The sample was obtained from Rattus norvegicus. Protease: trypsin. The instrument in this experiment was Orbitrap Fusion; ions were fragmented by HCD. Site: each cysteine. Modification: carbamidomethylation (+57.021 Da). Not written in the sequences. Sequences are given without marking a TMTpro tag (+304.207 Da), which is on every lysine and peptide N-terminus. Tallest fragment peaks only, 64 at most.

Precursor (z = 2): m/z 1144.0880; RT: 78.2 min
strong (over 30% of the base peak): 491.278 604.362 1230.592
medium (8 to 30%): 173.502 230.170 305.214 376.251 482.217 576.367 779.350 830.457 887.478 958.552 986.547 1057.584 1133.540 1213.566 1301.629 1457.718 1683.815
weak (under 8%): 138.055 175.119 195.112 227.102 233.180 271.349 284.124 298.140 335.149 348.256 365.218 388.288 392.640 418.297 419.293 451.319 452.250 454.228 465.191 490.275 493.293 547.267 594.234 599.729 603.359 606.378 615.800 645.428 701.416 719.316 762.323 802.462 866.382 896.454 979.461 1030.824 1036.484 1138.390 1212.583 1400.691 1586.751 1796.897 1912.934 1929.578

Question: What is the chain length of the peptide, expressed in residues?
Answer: A total of 19 residues.

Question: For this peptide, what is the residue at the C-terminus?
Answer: Arginine [R].

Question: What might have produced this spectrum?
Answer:
#1 ADLPEGVAPPGLSPAEFCR (99%)

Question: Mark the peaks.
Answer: 175.119 -> y1, 335.149 -> y2, 482.217 -> y3, 779.350 -> y6, 866.382 -> y7, 979.461 -> y8, 1036.484 -> y9, 1133.540 -> y10, 1230.592 -> y11, 615.800 -> y11^2, 1301.629 -> y12, 1400.691 -> y13, 1457.718 -> y14, 1586.751 -> y15, 1683.815 -> y16, 1796.897 -> y17, 376.251 -> b1, 491.278 -> b2, 604.362 -> b3, 701.416 -> b4, 830.457 -> b5, 887.478 -> b6, 986.547 -> b7, 1057.584 -> b8, 465.191 -> y3-NH3, 594.234 -> y4-NH3, 762.323 -> y6-NH3, 1212.583 -> y11-H2O, 1213.566 -> y11-NH3, 348.256 -> a1, 576.367 -> a3, 802.462 -> a5, 958.552 -> a7, 195.112 -> int. PP, 227.102 -> int. PE, 284.124 -> int. PEG, 298.140 -> int. PAE, 365.218 -> int. VAPP, 452.250 -> int. PPGLS, 454.228 -> int. PEGVA, 305.214 -> intact tag

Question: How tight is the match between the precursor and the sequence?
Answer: Expected m/z 1144.0892; deviation -1.1 ppm.

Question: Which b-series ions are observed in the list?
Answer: b1, b2, b3, b4, b5, b6, b7 and b8.

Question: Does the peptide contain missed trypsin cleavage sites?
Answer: It has none.